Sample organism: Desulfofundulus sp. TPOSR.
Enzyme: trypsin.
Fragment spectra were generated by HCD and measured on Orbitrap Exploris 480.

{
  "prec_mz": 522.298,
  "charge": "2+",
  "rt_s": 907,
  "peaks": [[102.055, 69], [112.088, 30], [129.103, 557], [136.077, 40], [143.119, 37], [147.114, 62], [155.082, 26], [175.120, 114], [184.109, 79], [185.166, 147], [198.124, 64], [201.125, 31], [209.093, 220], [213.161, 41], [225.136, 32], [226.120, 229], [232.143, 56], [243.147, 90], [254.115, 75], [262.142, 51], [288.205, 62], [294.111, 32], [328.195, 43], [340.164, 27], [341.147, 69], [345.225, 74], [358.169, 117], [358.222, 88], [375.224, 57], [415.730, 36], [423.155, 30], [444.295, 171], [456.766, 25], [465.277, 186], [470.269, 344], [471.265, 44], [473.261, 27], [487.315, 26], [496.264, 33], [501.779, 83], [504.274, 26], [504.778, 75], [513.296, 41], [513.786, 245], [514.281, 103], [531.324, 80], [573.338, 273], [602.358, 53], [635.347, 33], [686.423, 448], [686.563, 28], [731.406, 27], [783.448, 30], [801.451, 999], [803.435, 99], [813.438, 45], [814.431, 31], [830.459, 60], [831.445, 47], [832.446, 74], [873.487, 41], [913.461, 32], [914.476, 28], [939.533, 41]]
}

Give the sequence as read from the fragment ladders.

In neutral form, the 2+ precursor at m/z 522.298 has a mass of 1042.581 Da.

Stepping through the y ions from the C-terminus, beginning from water plus a proton (19.018):
y1 175.120: +156.102 = R
y2 232.143: +57.023 = G
y3 345.225: +113.082 = L/I
y4 444.295: +99.070 = V
y5 573.338: +129.043 = E
y6 686.423: +113.085 = L/I
y7 801.451: +115.028 = D
MH+ - last y ion: 242.14 = maybe E + L/I, or K + N; order not shown

What the steps support is [gap 242.14]DLEVLGR; they leave the rest open. I and L are not distinguished.

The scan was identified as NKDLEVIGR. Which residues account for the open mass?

242.14 = NK (calculated 242.138)
Peptide mass: 1042.577 Da (calculated).

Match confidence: 0.99
Peak identities:
imm E 102.055
imm R-NH3 112.088
y1+ 175.120
internal VI-CO 185.166
internal VI 213.161
b2-H2O+ 225.136
b2-NH3+ 226.120
y2+ 232.143
b2+ 243.147
b3-H2O+ 340.164
b3-NH3+ 341.147
y3+ 345.225
y4+ 444.295
y8-NH3++ 456.766
y8++ 465.277
parent-H2O++ 513.296
parent-NH3++ 513.786
y5+ 573.338
y6+ 686.423
y7+ 801.451